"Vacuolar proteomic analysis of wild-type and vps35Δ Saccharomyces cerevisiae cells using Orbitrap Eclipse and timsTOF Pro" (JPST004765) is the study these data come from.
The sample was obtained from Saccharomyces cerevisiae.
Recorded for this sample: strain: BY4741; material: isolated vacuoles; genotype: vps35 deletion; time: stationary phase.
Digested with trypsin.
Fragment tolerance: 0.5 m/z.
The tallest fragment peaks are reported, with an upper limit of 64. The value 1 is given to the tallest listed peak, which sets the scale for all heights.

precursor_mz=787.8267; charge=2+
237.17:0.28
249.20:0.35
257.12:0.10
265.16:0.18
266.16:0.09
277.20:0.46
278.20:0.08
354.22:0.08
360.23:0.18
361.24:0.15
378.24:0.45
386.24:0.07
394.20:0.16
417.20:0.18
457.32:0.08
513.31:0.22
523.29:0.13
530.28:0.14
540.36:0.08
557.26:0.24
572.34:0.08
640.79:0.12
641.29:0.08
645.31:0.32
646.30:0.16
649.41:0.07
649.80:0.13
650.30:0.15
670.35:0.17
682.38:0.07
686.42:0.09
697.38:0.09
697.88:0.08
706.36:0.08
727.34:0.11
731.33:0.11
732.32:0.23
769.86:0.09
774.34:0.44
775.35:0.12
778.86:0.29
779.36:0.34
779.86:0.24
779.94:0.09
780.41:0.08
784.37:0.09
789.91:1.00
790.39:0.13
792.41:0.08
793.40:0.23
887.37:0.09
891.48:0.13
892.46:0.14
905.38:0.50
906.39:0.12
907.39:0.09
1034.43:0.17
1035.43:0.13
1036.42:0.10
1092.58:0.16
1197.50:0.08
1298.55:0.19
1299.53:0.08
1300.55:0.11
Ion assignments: 417.20: y3 +HTC[Carbamidomethyl], 530.28: y4 +L, 645.31: y5 +D, 774.34: y6 +E, 905.38: y7 +M, 1034.43: y8 +E, 1197.50: y9 +Y, 1298.55: y10 +T, 649.80: y10++, 731.33: y11++ +Y, 277.20: b2 +IY, 378.24: b3 +T, 670.35: b5 +YE, 887.37: y7-H2O, 360.23: b3-H2O, 523.29: b4-H2O, 249.20: a2, 513.31: a4, 778.86: precursor-H2O++, 646.30: y5 M+1, 775.35: y6 M+1, 906.39: y7 M+1, 1035.43: y8 M+1, 1299.53: y10 M+1
Plausible peptides:
1. IYTYEMEDLHTC[Carbamidomethyl] [0.99]
Precursor mass error: -2.6 ppm
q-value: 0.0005
From protein: Protein SLM4 (SLM4, P38247)
Precursor neutral mass: 1573.639 Da
Order not shown by the fragments: H10-C12